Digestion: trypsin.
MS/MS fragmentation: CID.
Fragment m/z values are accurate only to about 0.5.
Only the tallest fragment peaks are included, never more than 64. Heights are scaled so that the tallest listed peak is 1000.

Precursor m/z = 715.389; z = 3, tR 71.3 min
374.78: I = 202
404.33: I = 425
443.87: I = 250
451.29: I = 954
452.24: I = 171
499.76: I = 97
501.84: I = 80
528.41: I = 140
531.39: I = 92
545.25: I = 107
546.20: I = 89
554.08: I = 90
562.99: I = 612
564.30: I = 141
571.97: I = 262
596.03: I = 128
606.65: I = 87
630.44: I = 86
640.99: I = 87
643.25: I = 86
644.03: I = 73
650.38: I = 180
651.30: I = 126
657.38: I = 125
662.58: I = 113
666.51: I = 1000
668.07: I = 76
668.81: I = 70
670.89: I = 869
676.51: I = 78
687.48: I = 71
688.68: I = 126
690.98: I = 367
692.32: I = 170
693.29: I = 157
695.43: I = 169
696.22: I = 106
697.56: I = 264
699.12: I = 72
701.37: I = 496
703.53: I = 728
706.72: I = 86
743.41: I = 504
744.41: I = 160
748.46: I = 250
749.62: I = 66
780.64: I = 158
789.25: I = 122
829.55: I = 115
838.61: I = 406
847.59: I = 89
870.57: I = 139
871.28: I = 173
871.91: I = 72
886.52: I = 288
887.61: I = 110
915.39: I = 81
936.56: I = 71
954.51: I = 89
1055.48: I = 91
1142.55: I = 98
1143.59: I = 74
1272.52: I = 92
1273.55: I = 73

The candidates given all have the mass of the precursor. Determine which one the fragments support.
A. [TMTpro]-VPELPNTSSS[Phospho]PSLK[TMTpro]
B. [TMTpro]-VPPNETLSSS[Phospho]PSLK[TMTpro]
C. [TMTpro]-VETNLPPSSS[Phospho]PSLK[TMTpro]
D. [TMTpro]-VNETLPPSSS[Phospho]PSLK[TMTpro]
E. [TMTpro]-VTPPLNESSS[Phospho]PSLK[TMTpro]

The peptide is [TMTpro]-VPELPNTSSS[Phospho]PSLK[TMTpro] (A). Matched b and y ions stand at 17 for A, 12 for B, 13 for C, 14 for D and 14 for E.

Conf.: 85%
Runners-up: [TMTpro]-VPELPNTSS[Phospho]SPSLK[TMTpro], 10%
Identified fragments for the leading candidate: 374.78: y4 2+, 404.33: b1, 451.29: y1, 452.24: y1 M+1, 501.84: y6 2+, 528.41: b7 2+, 545.25: y7 2+, 562.99: b8-H2O 2+, 564.30: y2, 571.97: b8 2+, 596.03: y8 2+, 630.44: b3, 699.12: b10 2+, 701.37: y10 2+, 743.41: b4, 744.41: b4 M+1, 748.46: y4, 749.62: y4 M+1, 838.61: b13-H2O 2+, 847.59: b13 2+, 915.39: y5, 936.56: b6-H2O, 954.51: b6, 1055.48: b7, 1142.55: b8, 1143.59: b8 M+1